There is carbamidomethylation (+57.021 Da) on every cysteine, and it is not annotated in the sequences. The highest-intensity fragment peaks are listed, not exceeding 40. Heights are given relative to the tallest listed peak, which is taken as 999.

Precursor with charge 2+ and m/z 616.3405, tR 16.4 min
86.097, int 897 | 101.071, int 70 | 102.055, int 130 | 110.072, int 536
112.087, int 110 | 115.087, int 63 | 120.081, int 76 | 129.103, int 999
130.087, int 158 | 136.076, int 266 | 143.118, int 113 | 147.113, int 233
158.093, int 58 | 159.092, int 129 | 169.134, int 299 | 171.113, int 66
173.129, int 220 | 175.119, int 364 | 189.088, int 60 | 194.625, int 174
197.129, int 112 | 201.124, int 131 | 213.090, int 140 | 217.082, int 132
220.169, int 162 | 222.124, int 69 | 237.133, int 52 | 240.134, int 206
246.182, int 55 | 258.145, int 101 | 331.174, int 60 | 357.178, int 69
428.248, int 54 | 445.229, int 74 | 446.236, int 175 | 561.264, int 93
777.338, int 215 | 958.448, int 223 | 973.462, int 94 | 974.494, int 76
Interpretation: EKYIDLSHVK
P(correct): 0.90
Formula: C56H90N14O17; Error: +4.6 ppm; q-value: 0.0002; Protein match: ATP-dependent RNA helicase SUB2 (SUB2, Q07478); Protein positions: 201-210; Precursor neutral mass: 1230.666 Da
What each peak is:
- imm L/I, 86.097
- a1, 102.055
- imm H, 110.072
- y1-H2O, 129.103
- y1-NH3, 130.087
- imm Y, 136.076
- y1, 147.113
- b2-H2O, 240.134
- y2, 246.182
- b2, 258.145

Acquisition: The specimen is from Saccharomyces cerevisiae. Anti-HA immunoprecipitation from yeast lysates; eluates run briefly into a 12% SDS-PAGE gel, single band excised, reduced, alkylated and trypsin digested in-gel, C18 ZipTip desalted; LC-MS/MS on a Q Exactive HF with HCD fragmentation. Sample conditions: strain: BY4741; material: anti-HA immunoprecipitate of cell lysate; genotype: rub1 deletion expressing HA-tagged P. falciparum NEDD8; treatment: anti-HA immunoprecipitation; medium: YPD; extract: in-gel tryptic digest. Digestion protease: trypsin. The fragmentation method was HCD, and the measurements were made on Q Exactive HF.